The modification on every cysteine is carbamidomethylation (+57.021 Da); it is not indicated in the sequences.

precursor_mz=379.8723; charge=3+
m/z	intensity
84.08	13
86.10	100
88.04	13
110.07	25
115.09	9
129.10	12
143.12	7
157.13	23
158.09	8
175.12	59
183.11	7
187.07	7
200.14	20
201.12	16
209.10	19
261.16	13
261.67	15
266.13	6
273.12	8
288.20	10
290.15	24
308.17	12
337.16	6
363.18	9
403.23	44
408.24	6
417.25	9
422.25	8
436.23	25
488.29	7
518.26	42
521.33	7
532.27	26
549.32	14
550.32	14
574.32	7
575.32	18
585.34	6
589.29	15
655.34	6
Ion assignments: 175.12 [y1] | 290.15 [y2] | 403.23 [y3] | 518.26 [y4] | 589.29 [y5] | 308.17 [b3] | 436.23 [b5] | 549.32 [b6] | 158.09 [y1-NH3] | 273.12 [y2-NH3] | 143.12 [a2] | 187.07 [AD internal] | 209.10 [AH internal] | 266.13 [HAG internal] | 337.16 [AHAG internal] | 86.10 [L/I immonium] | 88.04 [D immonium] | 110.07 [H immonium]
Putative peptide: VAHAGIADLDR [almost certain, 99%]
PTMs: none
Formula: C48H80N16O16
Bond coverage: 7 of 10
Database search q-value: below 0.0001
Measured neutral mass: 1136.595 Da

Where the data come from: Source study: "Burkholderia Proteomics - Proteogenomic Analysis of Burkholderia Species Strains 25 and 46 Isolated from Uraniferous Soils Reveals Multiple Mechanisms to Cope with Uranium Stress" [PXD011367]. The sample analysed here came from Burkholderia sp. H5.7(2011). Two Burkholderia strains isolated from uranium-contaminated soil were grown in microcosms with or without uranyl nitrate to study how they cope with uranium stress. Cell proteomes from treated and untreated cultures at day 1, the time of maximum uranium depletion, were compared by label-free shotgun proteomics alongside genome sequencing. Experimental condition: strain: SRS-46; genome: SAMN08567954; material: cells; treatment: untreated (no uranium); dose: 0 µM uranium; time: 1 day; medium: 4 M medium with 0.04% yeast extract. Proteins were cut into peptides with trypsin. Instrument used: Q Exactive.